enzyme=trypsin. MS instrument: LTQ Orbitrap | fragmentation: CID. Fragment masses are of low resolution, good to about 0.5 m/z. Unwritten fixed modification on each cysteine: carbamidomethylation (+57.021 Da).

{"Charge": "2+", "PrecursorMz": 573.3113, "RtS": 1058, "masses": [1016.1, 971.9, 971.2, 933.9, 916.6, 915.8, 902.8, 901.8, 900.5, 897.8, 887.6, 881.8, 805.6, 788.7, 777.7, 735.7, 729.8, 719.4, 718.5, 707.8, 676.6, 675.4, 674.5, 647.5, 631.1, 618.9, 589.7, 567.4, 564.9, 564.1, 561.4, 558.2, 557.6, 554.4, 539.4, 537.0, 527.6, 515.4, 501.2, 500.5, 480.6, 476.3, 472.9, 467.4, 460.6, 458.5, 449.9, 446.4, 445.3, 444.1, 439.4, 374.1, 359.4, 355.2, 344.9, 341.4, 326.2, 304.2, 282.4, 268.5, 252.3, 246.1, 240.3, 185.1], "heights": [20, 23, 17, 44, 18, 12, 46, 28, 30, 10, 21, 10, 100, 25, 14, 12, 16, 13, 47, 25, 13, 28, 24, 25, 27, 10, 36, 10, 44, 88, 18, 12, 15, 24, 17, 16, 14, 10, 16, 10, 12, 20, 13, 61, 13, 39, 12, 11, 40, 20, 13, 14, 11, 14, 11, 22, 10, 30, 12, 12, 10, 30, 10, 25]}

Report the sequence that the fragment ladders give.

The precursor m/z of 573.3113 at charge 2+ translates to a neutral mass of 1144.608 Da.

y-ion series, C-terminus onward, starting at 19.018 (water plus a proton):
y2 246.1: +227.1 = possibly A + R, or K/Q + V, or L/I + N
y3 359.4: +113.3 = L/I
y4 460.6: +101.2 = T
y5 589.7: +129.1 = E
y6 718.5: +128.8 = E
y7 805.6: +87.1 = S
y8 933.9: +128.3 = K/Q
Step from the final y ion to the whole peptide (MH+): 211.7 = possibly D + P, or L/I + V

Beginning at a proton (1.007), read the b ions from the N-terminus:
b(n) 341.4: +340.4 = a gap of unknown composition
b(n) 557.6: +216.2 = possibly D + T, or E + S
b(n) 900.5: +342.9 = a gap of unknown composition
MH+ minus water minus the last b ion: 227.1 = possibly A + R, or K/Q + V, or L/I + N

Sequence with mass gaps: <gap 211.7>(K/Q)SEETL<gap 227.1>. Any L could be I.

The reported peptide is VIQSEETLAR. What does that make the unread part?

The gap of 211.7 is VI, calculated 212.152.
The gap of 227.1 is AR, calculated 227.138.
The peptide's calculated mass is 1144.609 Da.

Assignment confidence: very high
Peak annotations: 805.6 = y7+; 564.1 = precursor-H2O++; 467.4 = y8++; 718.5 = y6+; 933.9 = y8+; 589.7 = y5+; 246.1 = y2+; 900.5 = b8+; 341.4 = b3+; 916.6 = y8-NH3+; 539.4 = b5-H2O+; 557.6 = b5+; 719.4 = y6+ M+1; 460.6 = y4+; 359.4 = y3+